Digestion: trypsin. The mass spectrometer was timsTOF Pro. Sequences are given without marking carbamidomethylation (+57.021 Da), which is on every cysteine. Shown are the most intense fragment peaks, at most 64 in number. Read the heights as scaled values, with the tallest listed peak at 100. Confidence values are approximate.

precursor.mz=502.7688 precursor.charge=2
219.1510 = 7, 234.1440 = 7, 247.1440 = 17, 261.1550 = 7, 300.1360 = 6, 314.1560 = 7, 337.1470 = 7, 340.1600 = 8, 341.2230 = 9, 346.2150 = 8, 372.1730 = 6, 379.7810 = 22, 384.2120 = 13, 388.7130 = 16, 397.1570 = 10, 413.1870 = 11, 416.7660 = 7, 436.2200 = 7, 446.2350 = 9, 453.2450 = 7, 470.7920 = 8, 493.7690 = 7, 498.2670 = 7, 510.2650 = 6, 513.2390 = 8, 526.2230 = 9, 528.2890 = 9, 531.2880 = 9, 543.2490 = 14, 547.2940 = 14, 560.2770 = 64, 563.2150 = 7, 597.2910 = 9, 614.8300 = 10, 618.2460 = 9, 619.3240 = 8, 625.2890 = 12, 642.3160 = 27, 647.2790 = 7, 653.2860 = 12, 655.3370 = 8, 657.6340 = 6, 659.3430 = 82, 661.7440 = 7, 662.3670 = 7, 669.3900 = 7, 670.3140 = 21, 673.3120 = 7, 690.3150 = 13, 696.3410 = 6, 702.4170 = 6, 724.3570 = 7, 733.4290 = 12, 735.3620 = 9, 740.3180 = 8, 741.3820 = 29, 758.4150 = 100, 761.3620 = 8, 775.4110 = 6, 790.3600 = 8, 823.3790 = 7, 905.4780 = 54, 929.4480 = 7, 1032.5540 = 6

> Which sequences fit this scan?
VFVVNANNK
Match probability: 0.90

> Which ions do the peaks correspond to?
a(2) at 219.1510, b(2) at 247.1440, y(2) at 261.1550, b(3) at 346.2150, y(4) at 446.2350, y(8)++ at 453.2450, parent-H2O++ at 493.7690, y(5)-NH3 at 543.2490, y(5) at 560.2770, y(6)-NH3 at 642.3160, y(6) at 659.3430, y(7)-NH3 at 741.3820, y(7) at 758.4150, y(8) at 905.4780

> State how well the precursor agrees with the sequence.
Error in ppm: -21.9 (calculated m/z 502.7798).

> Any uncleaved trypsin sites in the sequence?
There are none.

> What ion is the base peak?
The peak at m/z 758.4150 is y(7): the last 7 residues (VVNANNK), charge 1+.